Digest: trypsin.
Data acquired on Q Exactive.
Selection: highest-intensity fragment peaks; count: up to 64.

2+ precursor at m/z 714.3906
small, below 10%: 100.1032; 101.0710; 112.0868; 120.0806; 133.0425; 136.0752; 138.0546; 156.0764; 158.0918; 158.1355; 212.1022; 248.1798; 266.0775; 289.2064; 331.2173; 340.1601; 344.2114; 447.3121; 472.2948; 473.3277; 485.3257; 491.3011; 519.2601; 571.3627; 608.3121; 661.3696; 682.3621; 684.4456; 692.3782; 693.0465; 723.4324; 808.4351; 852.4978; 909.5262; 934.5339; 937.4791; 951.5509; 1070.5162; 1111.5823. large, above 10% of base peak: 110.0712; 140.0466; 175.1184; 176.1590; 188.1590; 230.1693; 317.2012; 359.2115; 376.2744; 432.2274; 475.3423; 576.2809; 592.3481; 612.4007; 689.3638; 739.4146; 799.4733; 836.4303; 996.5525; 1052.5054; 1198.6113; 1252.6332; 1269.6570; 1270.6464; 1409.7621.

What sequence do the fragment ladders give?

For the precursor at m/z 714.3906 in charge state 2+, the neutral mass is 1426.767 Da.

y ladder, read from the C-terminal end, beginning with water plus a proton (19.018):
y1 376.2744: +357.2566 = K(+229.16)
y2 491.3011: +115.0267 = D
y3 592.3481: +101.0470 = T
y4 739.4146: +147.0665 = F
y5 852.4978: +113.0832 = L/I
y6 909.5262: +57.0284 = G
y7 996.5525: +87.0263 = S
y8 1111.5823: +115.0298 = D
Going from the last y ion to the whole peptide (MH+): 316.19 = S with the terminal +229.16

Take a proton (1.007) as the start and read the b series from the N-terminus:
b1 317.2012: +316.1939 = S with the terminal +229.16
b2 432.2274: +115.0262 = D
b3 519.2601: +87.0327 = S
b4 576.2809: +57.0208 = G
b5 689.3638: +113.0829 = L/I
b6 836.4303: +147.0665 = F
b7 937.4791: +101.0488 = T
b8 1052.5054: +115.0263 = D
Between the last b ion and the whole peptide (MH+ - H2O): 357.26 = K(+229.16)

Result: [TMT6plex]-SDSGLFTDK[TMT6plex], 1426.771 Da (calculated). The steps do not tell L from I, so the letters chosen there are not shown by the ladders.

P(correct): 0.99
Fragment ions: {"imm(F)": 120.08, "whole tag": 230.17, "a1": 289.21, "b1": 317.20, "y1": 376.27, "b2": 432.23, "y2": 491.30, "b3": 519.26, "b4": 576.28, "y3": 592.35, "a5": 661.37, "b5": 689.36, "y4": 739.41, "a6": 808.44, "b6": 836.43, "y5": 852.50, "y6": 909.53, "b7": 937.48, "y7": 996.55, "b8": 1052.51, "y8": 1111.58}